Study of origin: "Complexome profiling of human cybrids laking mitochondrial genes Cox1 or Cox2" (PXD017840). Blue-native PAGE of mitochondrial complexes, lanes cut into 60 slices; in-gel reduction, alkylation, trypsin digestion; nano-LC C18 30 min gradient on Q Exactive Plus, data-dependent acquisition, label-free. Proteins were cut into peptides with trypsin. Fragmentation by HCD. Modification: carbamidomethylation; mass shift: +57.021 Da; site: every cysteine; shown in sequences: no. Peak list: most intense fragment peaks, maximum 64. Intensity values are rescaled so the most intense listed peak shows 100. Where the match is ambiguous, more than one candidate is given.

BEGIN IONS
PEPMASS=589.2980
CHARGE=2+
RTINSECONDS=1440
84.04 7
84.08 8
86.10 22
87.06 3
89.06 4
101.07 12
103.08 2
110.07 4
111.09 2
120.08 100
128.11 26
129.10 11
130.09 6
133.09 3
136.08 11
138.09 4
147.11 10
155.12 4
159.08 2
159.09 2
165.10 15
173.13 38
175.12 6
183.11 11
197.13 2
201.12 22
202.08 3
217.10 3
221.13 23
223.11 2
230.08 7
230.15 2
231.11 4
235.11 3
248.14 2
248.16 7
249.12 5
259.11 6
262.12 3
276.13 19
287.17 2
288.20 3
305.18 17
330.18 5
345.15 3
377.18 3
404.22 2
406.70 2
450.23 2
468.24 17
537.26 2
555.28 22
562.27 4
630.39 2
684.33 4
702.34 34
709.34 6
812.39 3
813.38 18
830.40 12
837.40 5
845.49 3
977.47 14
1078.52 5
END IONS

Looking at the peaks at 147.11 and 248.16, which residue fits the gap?
The residue mass of threonine (T) is 101.05, which matches the gap of 101.05.

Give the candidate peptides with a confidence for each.
VTFQFSYGTK, probability 0.99

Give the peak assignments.
immonium Q-NH3 (84.04); immonium K-NH3 (84.08); immonium Q (101.07); immonium F (120.08); y1-H2O (129.10); y1-NH3 (130.09); immonium Y (136.08); y1 (147.11); int GT (159.08); a2 (173.13); b2-H2O (183.11); b2 (201.12); int FS-H2O (217.10); int TF-CO (221.13); y2-H2O (230.15); int TF-H2O (231.11); int FS (235.11); int FQ-CO (248.14); y2 (248.16); int TF (249.12); int FQ (276.13); y3-H2O (287.17); y3 (305.18); b3-H2O (330.18); int TFQ (377.18); y7-H2O^2+ (406.70); y4-H2O (450.23); y4 (468.24); y5-H2O (537.26); y5 (555.28); y6-H2O (684.33); y6 (702.34); y7-H2O (812.39); y7-NH3 (813.38); y7 (830.40); y8 (977.47); y9 (1078.52)

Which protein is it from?
Sorting and assembly machinery component 50 homolog (SAMM50, Q9Y512), residues 159 to 168.

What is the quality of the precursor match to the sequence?
Calculated m/z: 589.2980; error: -0.1 ppm.